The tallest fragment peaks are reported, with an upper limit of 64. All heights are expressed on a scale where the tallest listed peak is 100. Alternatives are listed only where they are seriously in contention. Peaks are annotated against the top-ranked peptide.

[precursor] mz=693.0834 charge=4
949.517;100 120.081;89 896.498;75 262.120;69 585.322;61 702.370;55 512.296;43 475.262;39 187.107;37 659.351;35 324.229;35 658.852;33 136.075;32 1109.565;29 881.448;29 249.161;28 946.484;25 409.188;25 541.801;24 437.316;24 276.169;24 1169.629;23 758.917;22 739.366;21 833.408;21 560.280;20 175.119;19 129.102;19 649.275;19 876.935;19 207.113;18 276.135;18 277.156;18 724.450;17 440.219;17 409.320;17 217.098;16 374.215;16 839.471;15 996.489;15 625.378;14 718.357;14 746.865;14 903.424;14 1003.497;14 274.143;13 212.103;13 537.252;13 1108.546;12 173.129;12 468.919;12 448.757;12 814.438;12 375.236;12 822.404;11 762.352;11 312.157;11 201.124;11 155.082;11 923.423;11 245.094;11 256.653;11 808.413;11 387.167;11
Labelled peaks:
175.119 → y1 +R
276.169 → y2 +T
375.236 → y3 +V
512.296 → y4 +H
256.653 → y4 2+
625.378 → y5 +I
724.450 → y6 +V
839.471 → y7 +D
896.498 → y8 +G
448.757 → y8 2+
541.801 → y9 2+ +K[Carboxymethyl]
1169.629 → y10 +S
585.322 → y10 2+
658.852 → y11 2+ +F
702.370 → y12 2+ +S
758.917 → y13 2+ +L
262.120 → b2 +FN
409.188 → b3 +F
537.252 → b4 +Q
814.438 → y14-H2O 2+
1108.546 → y19-NH3 2+
245.094 → b2-NH3
173.129 → int. LS-CO
201.124 → int. LS
274.143 → int. SK[Carboxymethyl]
276.135 → int. FQ
120.081 → immonium F
659.351 → y11 2+ iso1
Proposed sequence: FNFQQTNEDELSFSK[Carboxymethyl]GDVIHVTR
Certainty: likely
Lower-ranked matches: none
Observed mass: 2768.304 Da

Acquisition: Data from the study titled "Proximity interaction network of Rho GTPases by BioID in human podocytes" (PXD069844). The biological source of the sample is Homo sapiens. The sample: material: immortalized podocytes, streptavidin pulldown; treatment: BioID bait Rac1; genotype: nucleotide-free mutant. Enzyme used for proteolysis: trypsin. The instrument was Orbitrap Fusion.